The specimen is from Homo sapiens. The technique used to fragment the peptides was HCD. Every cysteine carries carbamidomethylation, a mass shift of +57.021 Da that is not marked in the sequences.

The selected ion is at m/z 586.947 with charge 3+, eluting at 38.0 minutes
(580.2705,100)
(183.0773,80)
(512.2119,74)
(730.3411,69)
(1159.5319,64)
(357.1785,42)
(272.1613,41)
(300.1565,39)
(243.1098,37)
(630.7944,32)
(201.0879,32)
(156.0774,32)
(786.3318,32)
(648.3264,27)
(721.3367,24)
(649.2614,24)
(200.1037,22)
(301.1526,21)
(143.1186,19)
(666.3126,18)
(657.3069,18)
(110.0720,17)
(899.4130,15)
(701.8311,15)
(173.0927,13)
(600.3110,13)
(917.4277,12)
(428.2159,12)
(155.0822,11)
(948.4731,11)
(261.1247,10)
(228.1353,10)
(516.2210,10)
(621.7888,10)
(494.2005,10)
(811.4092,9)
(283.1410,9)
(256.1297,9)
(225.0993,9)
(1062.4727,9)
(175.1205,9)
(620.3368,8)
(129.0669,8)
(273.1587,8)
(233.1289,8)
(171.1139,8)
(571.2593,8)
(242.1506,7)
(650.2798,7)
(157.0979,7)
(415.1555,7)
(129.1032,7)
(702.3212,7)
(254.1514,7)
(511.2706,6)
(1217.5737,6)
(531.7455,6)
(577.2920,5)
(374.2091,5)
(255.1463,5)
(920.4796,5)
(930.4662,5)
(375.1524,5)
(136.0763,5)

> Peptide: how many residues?
It has 17 residues.

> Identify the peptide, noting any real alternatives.
(+42.01)-SAVGAATPYLHHPGDSH, secure

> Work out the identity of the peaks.
ion	m/z
y_10++	580.2705
b_2-H2O	183.0773
y_5	512.2119
y_14++	730.3411
y_10	1159.5319
b_4	357.1785
a_3	272.1613
b_3	300.1565
y_2	243.1098
y_11++	630.7944
b_2	201.0879
y_1	156.0774
y_7	786.3318
internal PYLHH	648.3264
y_14-H2O++	721.3367
internal GAA	200.1037
internal GAAT	301.1526
internal AV-CO	143.1186
y_12++	666.3126
y_12-H2O++	657.3069
imm. H	110.0720
y_8	899.4130
y_13++	701.8311
a_2	173.0927
b_5	428.2159
internal PG	155.0822
internal PY	261.1247
internal AVG	228.1353
y_11-H2O++	621.7888
y_5-H2O	494.2005
y_2-H2O	225.0993
y_9	1062.4727
internal GA	129.0669
internal PY-CO	233.1289
internal AV	171.1139
y_10-H2O++	571.2593
internal VG	157.0979
y_4	415.1555
internal VG-CO	129.1032
internal PYLH	511.2706
y_9++	531.7455
internal PYL	374.2091
imm. Y	136.0763